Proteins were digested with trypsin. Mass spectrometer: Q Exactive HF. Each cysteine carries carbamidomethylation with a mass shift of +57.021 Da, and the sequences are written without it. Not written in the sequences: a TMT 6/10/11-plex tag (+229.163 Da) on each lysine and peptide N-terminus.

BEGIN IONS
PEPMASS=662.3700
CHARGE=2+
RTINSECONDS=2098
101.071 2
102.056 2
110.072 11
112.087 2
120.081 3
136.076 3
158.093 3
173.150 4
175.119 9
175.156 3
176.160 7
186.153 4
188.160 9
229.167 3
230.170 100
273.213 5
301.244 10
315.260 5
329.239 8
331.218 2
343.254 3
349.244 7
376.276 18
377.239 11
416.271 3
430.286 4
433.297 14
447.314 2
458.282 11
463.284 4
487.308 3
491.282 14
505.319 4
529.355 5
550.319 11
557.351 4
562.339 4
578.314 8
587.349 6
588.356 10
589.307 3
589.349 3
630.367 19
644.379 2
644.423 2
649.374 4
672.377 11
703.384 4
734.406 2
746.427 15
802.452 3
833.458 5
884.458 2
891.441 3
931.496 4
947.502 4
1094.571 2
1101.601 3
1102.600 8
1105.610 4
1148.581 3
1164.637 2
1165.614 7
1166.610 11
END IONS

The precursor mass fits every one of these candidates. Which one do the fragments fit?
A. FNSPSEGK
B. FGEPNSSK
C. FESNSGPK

A, that is, FNSPSEGK. Matched ions (b and y): 11 for A, 3 for B and 3 for C.

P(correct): 99%
Ion assignments: imm(E) 102.056; imm(F) 120.081; whole tag 230.170; a1 349.244; y1 376.276; b1 377.239; y2-NH3 416.271; y2 433.297; a2 463.284; b2 491.282; a3 550.319; y3 562.339; b3 578.314; y4 649.374; y5 746.427; y6 833.458; b6 891.441; y7 947.502